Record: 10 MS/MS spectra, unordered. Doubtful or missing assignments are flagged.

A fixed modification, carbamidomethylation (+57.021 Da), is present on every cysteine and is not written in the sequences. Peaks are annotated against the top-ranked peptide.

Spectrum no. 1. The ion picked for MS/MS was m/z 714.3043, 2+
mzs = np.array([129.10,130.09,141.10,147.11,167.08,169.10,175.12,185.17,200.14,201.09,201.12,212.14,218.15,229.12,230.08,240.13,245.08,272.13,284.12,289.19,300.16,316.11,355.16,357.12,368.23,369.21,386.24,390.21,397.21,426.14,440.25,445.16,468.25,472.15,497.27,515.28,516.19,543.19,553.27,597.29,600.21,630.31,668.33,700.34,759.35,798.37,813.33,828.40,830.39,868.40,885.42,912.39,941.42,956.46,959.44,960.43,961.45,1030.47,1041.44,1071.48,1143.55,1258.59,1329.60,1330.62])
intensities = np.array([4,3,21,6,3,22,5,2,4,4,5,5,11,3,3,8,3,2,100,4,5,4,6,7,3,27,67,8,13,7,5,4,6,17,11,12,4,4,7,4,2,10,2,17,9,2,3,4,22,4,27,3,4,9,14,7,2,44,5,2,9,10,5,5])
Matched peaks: {"y1+ +R": 175.12, "y3+ +TN": 390.21, "y4+ +Y": 553.27, "y5+ +F": 700.34, "y6+ +Q": 828.40, "y7+ +G": 885.42, "y8+ +A": 956.46, "y9+ +D": 1071.48, "b3+ +[Glu->pyro-Glu]-EMN": 357.12, "b4+ +D": 472.15, "b5+ +A": 543.19, "b6+ +G": 600.21, "y7-NH3+": 868.40}
Ranked matches:
- [Glu->pyro-Glu]-EMNDAGQFYTNR, moderate

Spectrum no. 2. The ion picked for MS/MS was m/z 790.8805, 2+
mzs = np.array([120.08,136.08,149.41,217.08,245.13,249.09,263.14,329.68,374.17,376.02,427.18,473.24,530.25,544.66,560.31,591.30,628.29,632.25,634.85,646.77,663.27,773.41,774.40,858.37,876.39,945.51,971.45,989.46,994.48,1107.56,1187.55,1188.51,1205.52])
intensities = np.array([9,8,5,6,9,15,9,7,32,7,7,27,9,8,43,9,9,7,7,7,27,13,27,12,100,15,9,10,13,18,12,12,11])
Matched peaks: {"y2+ +IM": 263.14, "b2+ +M[Oxidation]T": 249.09, "b6+": 663.27, "b8+ +VN": 876.39, "b9+ +L": 989.46, "b11+ +SE": 1205.52, "b8-H2O+": 858.37, "b9-H2O+": 971.45, "b11-H2O+": 1187.55, "b11-NH3+": 1188.51, "int SE": 217.08}
Ranked matches:
- M[Oxidation]TLADDVNLSELIM, high
PTMs: oxidation on M1
Chemical formula: C66H113N15O25S2
Bonds covered: 6 of 13

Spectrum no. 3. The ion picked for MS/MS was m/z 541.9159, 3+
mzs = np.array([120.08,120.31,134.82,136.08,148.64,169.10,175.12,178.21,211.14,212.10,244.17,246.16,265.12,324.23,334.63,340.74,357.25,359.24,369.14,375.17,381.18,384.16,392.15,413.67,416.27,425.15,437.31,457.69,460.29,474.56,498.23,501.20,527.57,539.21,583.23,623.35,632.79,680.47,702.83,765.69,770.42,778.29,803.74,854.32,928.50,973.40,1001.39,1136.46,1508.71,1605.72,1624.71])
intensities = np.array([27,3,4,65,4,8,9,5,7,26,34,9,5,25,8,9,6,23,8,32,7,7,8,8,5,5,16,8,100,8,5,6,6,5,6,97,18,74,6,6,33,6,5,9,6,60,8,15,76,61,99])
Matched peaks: {"y1+ +R": 175.12, "y2+ +A": 246.16, "y3+ +L": 359.24, "y4+ +T": 460.29, "y5+ +Y": 623.35, "y6+ +F": 770.42, "y8+ +SA": 928.50, "y12+++": 474.56, "y13+ +S": 1508.71, "b8+": 854.32, "b9+ +F": 1001.39, "y12-NH3++": 702.83, "a9+": 973.40, "int YT": 265.12, "imm. F": 120.08, "imm. Y": 136.08}
Ranked matches:
- DSLNVESAFYTLAR, carrying a calcium ion in place of two protons (+37.947 Da) at an undetermined site, high

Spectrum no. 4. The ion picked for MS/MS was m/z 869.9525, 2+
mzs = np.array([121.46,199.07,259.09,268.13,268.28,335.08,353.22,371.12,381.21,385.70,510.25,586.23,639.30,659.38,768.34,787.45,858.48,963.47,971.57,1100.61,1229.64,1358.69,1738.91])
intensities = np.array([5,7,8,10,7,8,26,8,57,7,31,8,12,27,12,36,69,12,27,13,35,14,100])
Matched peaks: {"y5+": 659.38, "y6+ +Q": 787.45, "y7+ +A": 858.48, "y8+ +L": 971.57, "y9+ +E": 1100.61, "y10+ +E": 1229.64, "y11+ +E": 1358.69, "b3+ +LN[Ammonia-loss]G": 268.13, "b4+ +L": 381.21, "b5+ +E": 510.25, "b6+ +E": 639.30, "b7+ +E": 768.34, "a4+": 353.22, "p+": 1738.91, "int EE": 259.09}
Ranked matches:
- LN[Ammonia-loss]GLEEELAQLENRK, moderate

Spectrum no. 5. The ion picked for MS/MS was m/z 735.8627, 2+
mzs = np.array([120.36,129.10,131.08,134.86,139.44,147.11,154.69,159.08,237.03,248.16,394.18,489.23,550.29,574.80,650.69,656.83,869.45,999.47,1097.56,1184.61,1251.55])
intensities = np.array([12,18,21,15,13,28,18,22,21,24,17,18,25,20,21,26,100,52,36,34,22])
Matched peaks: {"y1+ +K": 147.11, "y2+ +T": 248.16, "y7+": 869.45, "y9+ +N[Deamidated]L": 1097.56, "y10+ +S": 1184.61, "y11++ +Q": 656.83, "b2+ +SA": 159.08, "y1-H2O+": 129.10, "b9-H2O++": 489.23, "a2+": 131.08}
Ranked matches:
- SAQSN[Deamidated]LHQQDLTK, high
PTMs: deamidation on N5
Chemical formula: C60H99N19O24
Bonds covered: 6 of 12

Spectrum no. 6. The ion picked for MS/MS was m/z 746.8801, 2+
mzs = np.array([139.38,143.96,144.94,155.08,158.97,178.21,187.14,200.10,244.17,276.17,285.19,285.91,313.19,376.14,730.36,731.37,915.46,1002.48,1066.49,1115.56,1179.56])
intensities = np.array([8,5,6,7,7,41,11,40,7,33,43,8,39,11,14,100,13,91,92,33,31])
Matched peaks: {"y2+ +TR": 276.17, "y7+": 731.37, "y10+ +STM[Oxidation]": 1066.49, "y11+ +I": 1179.56, "b3+ +AGA": 200.10, "b4+ +L": 313.19, "b10+": 915.46, "y10-CH4SO+": 1002.48, "y11-CH4SO+": 1115.56, "a4+": 285.19, "int PG": 155.08}
Ranked matches:
- AGALISTM[Oxidation]PGVSDTR isolated at M+1, high
PTMs: oxidation on M8
Chemical formula: C61H106N18O23S
Bonds covered: 6 of 14

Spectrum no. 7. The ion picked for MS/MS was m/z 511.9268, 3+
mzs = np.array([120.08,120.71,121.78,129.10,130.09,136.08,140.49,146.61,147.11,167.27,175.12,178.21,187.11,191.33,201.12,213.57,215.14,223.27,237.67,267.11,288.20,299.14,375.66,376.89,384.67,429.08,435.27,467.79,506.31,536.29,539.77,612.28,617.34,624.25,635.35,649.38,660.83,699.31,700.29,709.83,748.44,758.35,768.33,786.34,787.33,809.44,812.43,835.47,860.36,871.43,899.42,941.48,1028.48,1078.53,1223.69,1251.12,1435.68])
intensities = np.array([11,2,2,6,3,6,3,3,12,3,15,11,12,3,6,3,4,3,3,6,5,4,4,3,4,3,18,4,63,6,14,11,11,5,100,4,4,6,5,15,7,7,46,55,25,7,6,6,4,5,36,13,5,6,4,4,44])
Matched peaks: {"y1+ +R": 175.12, "y2+ +I": 288.20, "y3+ +F": 435.27, "y4+ +A": 506.31, "y5+ +E": 635.35, "y6+ +L": 748.44, "y7+ +S": 835.47, "b5+": 612.28, "b6+ +S": 699.31, "b7+ +S": 786.34, "b8+ +L": 899.42, "y5-H2O+": 617.34, "b7-H2O+": 768.33, "b7-H2O++": 384.67, "a7+": 758.35, "a8+": 871.43, "int SL": 201.12, "imm. F": 120.08}
Ranked matches:
- RPQN[Deamidated]DSSLEAFIR, high
- RPQ[Deamidated]NDSSLEAFIR, very low
PTMs: deamidation on N4
Chemical formula: C65H104N20O23
Bonds covered: 8 of 12

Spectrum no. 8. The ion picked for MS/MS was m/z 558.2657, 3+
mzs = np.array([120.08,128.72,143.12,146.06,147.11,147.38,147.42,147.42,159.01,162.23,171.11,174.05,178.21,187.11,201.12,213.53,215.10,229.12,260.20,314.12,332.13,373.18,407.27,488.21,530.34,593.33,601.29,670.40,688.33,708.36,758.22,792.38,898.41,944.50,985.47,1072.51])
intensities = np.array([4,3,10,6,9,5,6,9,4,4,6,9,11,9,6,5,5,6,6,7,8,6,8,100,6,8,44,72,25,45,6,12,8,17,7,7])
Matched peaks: {"y1+ +K": 147.11, "y2+ +L": 260.20, "y3+ +F": 407.27, "y5+ +AD": 593.33, "y6+ +D": 708.36, "y8+ +SW[Trp->Kynurenin]": 985.47, "y9+ +S": 1072.51, "b3+ +RTD": 373.18, "b4+ +D": 488.21, "b5+ +I": 601.29, "b6+ +S": 688.33, "int IS": 201.12, "int DI": 229.12, "imm. F": 120.08}
Ranked matches:
- RTDDISSW[Trp->Kynurenin]DADFLK, high
PTMs: oxidation to kynurenine on W8
Chemical formula: C72H109N19O27
Bonds covered: 9 of 13
Protein's organism: Spodoptera frugiperda

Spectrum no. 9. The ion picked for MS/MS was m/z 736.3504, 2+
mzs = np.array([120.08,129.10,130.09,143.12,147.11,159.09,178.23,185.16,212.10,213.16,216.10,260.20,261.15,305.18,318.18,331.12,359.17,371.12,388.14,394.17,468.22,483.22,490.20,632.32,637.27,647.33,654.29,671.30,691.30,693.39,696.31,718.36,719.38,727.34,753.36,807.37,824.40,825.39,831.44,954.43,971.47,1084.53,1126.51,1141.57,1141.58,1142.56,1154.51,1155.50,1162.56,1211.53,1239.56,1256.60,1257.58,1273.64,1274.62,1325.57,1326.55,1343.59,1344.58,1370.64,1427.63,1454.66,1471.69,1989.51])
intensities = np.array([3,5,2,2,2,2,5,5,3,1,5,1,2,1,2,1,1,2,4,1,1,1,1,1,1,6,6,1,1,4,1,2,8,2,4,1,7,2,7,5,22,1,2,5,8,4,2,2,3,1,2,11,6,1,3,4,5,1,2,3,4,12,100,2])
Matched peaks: no assignments
Ranked matches: none found

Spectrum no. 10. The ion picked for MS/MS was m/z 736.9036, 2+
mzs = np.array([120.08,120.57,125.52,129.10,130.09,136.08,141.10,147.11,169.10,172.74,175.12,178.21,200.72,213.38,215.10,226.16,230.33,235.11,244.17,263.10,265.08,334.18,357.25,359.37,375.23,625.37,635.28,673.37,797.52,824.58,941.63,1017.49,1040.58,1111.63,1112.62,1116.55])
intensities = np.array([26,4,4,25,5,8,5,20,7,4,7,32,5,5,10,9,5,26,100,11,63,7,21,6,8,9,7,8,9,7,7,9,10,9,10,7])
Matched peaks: {"y1+ +K": 147.11, "y2+ +P": 244.17, "y3+ +I": 357.25, "y7+": 797.52, "y9+ +NE": 1040.58, "y10+ +A": 1111.63, "b2+ +VN[Deamidated]": 215.10, "b9+": 1017.49, "b10+ +V": 1116.55, "y1-H2O+": 129.10, "y1-NH3+": 130.09, "y2-H2O+": 226.16, "a3+": 334.18, "int N[Deamidated]F-CO": 235.11, "int N[Deamidated]F": 263.10, "imm. F": 120.08}
Ranked matches:
- VN[Deamidated]FANELEVVIPK, very high
PTMs: deamidation on N2
Chemical formula: C68H109N15O21
Bonds covered: 8 of 12
Protein's organism: Trichoplusia ni

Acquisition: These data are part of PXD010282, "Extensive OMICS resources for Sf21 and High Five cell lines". The study covers Spodoptera frugiperda and Trichoplusia ni. Digestion was done with trypsin. Fragment m/z values are singly charged equivalents where a charge could be assigned, and as recorded otherwise.